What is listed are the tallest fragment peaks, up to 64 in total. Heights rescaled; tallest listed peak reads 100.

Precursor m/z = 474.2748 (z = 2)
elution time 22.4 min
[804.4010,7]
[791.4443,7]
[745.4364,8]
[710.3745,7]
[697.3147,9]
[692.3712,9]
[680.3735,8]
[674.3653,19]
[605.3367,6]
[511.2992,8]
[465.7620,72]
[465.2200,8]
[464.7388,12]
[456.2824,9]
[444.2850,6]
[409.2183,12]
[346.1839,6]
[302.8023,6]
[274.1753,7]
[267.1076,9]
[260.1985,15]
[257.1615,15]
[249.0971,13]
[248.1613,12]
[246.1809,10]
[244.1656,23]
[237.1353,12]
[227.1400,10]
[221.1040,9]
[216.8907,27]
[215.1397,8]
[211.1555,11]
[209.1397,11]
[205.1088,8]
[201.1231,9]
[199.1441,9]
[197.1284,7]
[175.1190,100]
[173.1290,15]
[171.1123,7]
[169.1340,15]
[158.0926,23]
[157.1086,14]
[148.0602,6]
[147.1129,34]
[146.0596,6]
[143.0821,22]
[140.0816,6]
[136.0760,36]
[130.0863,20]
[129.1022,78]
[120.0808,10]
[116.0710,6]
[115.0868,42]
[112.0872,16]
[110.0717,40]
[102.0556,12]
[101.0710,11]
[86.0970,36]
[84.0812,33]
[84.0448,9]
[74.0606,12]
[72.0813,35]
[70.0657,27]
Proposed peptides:
- RVSPAYVR - near certain, 99%
Modifications: none
Formula: C42H70N14O11
Monoisotopic mass: 946.5348 Da
Share of listed intensity explained: 35%
Precursor neutral mass: 946.535 Da
Order not fixed by the main ion series: P4-A5
Peak labels: 175.1190 (y1); 465.7620 (precursor-NH3++); 136.0760 (imm(Y)); 72.0813 (imm(V)); 70.0657 (imm(P)); 158.0926 (y1-NH3); 674.3653 (b6); 112.0872 (imm(R-NH3)); 257.1615 (y2-NH3); 157.1086 (y1-H2O); 692.3712 (y6); 511.2992 (b5); 791.4443 (y7); 605.3367 (y5)

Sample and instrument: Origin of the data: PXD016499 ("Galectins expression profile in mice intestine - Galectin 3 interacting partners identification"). The sample was sourced from Mus musculus. Recorded for this sample: strain: C57BL/6; material: jejunum enterocytes. enzyme=trypsin. MS/MS fragmentation: HCD.